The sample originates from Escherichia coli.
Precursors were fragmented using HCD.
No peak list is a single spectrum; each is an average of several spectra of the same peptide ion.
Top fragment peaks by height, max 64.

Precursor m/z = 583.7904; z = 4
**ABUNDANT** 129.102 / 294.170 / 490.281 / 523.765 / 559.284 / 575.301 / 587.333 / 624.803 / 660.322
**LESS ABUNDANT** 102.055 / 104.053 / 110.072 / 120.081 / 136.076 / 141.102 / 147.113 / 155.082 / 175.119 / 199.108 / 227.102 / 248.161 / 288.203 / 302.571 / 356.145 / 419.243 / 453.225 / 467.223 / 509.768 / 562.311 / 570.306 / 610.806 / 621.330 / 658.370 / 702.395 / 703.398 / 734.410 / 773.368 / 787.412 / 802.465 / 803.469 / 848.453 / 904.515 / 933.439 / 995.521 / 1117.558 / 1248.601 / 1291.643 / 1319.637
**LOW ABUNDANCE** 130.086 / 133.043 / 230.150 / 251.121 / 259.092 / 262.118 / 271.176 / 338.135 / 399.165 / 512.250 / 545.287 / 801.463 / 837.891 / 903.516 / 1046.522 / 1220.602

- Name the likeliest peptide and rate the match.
  MFYRPTHLAMAPEEAPAMLR (prob. 99%)

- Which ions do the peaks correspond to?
  175.12 y1, 288.20 y2, 419.24 y3, 490.28 y4, 587.33 y5, 294.17 y5²⁺, 658.37 y6, 787.41 y7, 933.44 b7, 467.22 b7²⁺, 1046.52 b8, 523.77 b8²⁺, 1117.56 b9, 559.28 b9²⁺, 1248.60 b10, 624.80 b10²⁺, 1319.64 b11, 660.32 b11²⁺, 773.37 b13²⁺, 837.89 b14²⁺, 271.18 y2-NH3, 570.31 y5-NH3, 251.12 a2, 1220.60 a10, 1291.64 a11, 199.11 int. PT, 227.10 int. PE, 259.09 int. EE, 338.14 int. PEE-H2O, 356.15 int. PEE, 453.23 int. HLAM, 102.06 imm. E, 104.05 imm. M, 110.07 imm. H, 120.08 imm. F, 136.08 imm. Y